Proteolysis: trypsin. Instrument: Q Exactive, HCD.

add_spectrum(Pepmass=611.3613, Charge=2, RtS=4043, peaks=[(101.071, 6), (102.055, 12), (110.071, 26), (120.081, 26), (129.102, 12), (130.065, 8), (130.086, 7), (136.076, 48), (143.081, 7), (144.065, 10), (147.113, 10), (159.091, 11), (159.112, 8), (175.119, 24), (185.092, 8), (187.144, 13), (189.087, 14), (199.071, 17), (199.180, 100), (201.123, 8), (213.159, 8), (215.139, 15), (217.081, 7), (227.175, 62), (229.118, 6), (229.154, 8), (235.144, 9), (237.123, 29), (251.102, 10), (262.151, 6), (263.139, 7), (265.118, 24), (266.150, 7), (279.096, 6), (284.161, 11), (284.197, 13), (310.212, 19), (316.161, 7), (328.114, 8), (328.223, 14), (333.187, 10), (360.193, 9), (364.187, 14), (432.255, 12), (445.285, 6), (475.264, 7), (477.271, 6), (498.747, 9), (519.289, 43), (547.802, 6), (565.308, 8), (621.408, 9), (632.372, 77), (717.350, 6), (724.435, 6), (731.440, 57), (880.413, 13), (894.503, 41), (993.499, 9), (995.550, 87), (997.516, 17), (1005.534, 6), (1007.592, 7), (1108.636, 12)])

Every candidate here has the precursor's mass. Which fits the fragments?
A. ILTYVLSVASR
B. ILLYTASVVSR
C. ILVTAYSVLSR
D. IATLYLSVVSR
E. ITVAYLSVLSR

The answer is A. Matched fragment ions of the b and y series: 12 for A, 5 for B, 5 for C, 3 for D and 5 for E.

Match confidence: 0.99
Fragment assignments: 199.180 a2, 995.550 y9, 632.372 y6, 227.175 b2, 731.440 y7, 136.076 Imm-Y, 519.289 y5, 894.503 y8, 237.123 int(TY-CO), 265.118 int(TY), 175.119 y1, 310.212 b3-H2O, 215.139 int(LT), 328.223 b3, 364.187 int(TYV), 187.144 int(LT-CO), 1108.636 y10, 432.255 y4, 333.187 y3, 235.144 int(YV-CO), 201.123 int(LS), 213.159 int(VL), 263.139 int(YV), 316.161 y3-NH3, 477.271 int(LTYV), 262.151 y2